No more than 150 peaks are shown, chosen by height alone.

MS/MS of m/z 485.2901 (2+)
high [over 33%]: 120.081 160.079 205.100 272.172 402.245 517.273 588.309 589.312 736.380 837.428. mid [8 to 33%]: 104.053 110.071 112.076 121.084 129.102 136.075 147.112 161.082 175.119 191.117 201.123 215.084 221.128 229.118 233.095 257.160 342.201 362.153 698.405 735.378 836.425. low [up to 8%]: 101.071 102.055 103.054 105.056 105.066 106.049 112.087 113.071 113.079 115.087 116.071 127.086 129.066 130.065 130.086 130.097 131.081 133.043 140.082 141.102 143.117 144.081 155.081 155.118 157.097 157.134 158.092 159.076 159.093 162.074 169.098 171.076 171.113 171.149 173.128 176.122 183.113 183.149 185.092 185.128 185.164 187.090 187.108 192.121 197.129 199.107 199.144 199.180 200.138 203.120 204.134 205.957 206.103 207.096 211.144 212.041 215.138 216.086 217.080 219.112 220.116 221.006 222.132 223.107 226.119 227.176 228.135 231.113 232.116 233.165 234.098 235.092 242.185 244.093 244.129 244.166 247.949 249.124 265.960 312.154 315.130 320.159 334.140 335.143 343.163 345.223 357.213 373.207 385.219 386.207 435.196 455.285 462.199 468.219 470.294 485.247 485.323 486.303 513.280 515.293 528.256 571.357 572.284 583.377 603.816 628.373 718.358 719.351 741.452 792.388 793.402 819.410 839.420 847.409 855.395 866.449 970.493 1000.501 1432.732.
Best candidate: DLLIKDPR - 85%
Modified residues: none; Formula: C43H76N12O13; Theoretical neutral mass: 968.5655 Da; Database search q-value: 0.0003; Neutral mass: 968.566 Da; Order not shown by the fragments: D1-L2
Peaks accounted for:
mz,ion
112.087,R-NH3 immonium
158.092,y1-NH3
175.119,y1
176.122,y1 isotope
201.123,a2
229.118,b2
272.172,y2
342.201,b3
455.285,b4
515.293,y4
583.377,b5
628.373,y5
698.405,b6
741.452,y6

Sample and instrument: Protease: trypsin. Fragment peaks have been charge-reduced to 1+ wherever their charge could be determined.